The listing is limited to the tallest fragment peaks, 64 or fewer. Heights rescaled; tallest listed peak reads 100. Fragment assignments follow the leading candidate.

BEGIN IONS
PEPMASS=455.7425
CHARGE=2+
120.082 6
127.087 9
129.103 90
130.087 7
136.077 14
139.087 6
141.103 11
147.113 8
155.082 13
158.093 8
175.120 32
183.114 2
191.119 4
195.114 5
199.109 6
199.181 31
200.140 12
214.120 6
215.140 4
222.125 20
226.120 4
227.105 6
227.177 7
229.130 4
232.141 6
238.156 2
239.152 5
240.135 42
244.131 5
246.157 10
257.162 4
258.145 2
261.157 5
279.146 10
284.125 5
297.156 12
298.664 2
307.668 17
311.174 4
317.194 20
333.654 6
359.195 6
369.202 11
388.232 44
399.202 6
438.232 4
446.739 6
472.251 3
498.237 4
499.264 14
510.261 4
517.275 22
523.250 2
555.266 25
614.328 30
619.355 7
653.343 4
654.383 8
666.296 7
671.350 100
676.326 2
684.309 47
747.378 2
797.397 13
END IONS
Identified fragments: y7 at 671.350, y4 at 388.232, b2 at 240.135, y1 at 175.120, y6 at 614.328, y5 at 517.275, y3 at 317.194, b2-H2O at 222.125, y6++ at 307.668, y5-H2O at 499.264, int. GP at 155.082, b3 at 297.156, b3-H2O at 279.146, y2 at 246.157, int. GP-CO at 127.087, y1-NH3 at 158.093, int. AAA at 214.120, parent-H2O++ at 446.739, int. PE at 227.105, int. PE-CO at 199.109, int. GPE at 284.125, y2-NH3 at 229.130, y7-H2O at 653.343, y6-H2O++ at 298.664, b5 at 523.250
Ranked matches:
1. [Gln->pyro-Glu]-QKGPEAAAR, almost certain, 99%
PTMs: cyclisation to pyroglutamate on the N-terminus
Mass error: +4.0 ppm
Observed mass: 909.470 Da

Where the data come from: The sample was sourced from Arabidopsis thaliana. The sample: strain: Col-0; genotype: wild type; material: seedlings (cotyledons); treatment: none (no lincomycin); time: 6 days after sowing; extract: soluble protein fraction. Digestion was done with trypsin. Instrument: Q Exactive.